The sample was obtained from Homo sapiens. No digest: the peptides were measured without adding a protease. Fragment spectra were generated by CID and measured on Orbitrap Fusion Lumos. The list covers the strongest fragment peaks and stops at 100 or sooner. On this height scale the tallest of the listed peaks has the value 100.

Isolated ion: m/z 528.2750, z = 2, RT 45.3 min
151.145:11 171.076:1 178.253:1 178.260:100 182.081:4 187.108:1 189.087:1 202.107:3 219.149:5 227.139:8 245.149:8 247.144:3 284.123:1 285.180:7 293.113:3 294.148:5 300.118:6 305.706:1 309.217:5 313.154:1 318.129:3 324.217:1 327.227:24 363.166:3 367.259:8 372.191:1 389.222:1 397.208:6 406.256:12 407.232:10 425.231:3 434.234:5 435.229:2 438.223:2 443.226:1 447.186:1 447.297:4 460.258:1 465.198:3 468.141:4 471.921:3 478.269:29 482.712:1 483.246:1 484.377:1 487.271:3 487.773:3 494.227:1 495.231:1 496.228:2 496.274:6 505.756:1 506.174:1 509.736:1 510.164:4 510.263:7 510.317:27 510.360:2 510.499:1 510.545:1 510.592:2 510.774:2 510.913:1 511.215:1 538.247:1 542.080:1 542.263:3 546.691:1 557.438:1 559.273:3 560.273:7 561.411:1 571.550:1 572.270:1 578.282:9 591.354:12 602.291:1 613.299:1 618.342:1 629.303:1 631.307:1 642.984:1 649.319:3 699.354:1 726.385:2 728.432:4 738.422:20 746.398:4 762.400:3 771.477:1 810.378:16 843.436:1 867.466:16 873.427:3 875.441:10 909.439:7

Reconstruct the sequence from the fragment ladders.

The precursor ion at m/z 528.2750 carries charge 2+, so its neutral mass is 1054.535 Da.

Beginning at water plus a proton (19.018), read the y ions from the C-terminus:
y2 294.148: +275.130 = a gap that could be F + Q, or K + M(+15.99)
y3 407.232: +113.084 = L/I
y4 478.269: +71.037 = A
y5 591.354: +113.085 = L/I
y6 738.422: +147.068 = F
y7 867.466: +129.044 = E
Subtracting the last y ion from MH+: 188.08 = a gap that could be G + M, or S + T

Reading from the N-terminal end, the b series starts at a proton (1.007):
b2 189.087: +188.080 = a gap that could be G + M, or S + T
b3 318.129: +129.042 = E
b4 465.198: +147.069 = F
b5 578.282: +113.084 = L/I
b6 649.319: +71.037 = A
b7 762.400: +113.081 = L/I
b8 909.439: +147.039 = M(+15.99)
Step from the final b ion to the whole peptide (MH+ - H2O): 128.09 = K

These singly charged ions give only part of the sequence: <gap 188.080>EFLALM[Oxidation]K. Each L may be isoleucine.

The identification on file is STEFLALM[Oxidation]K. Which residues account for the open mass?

188.080 Da is ST, whose residues add up to 188.080.
Calculated mass 1054.537 Da; observed 1054.535 Da.

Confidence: almost certain, 99%
Annotation: y2 294.148 | y3 407.232 | y4 478.269 | y5 591.354 | y6 738.422 | y7 867.466 | y7²⁺ 434.234 | b2 189.087 | b3 318.129 | b4 465.198 | b5 578.282 | b6 649.319 | b7 762.400 | b8 909.439 | y3-H2O 389.222 | y4-H2O 460.258 | y7-H2O²⁺ 425.231 | b2-H2O 171.076 | b3-H2O 300.118 | b4-H2O 447.186 | b5-H2O 560.273 | b6-H2O 631.307 | p-CH4SO²⁺ 496.274
Probably mixed in: FVKGWGAEY [z=2] - y1 182.081 | b2 247.144 | b5 618.342 | b7 746.398 | y7 810.378 | b8 875.441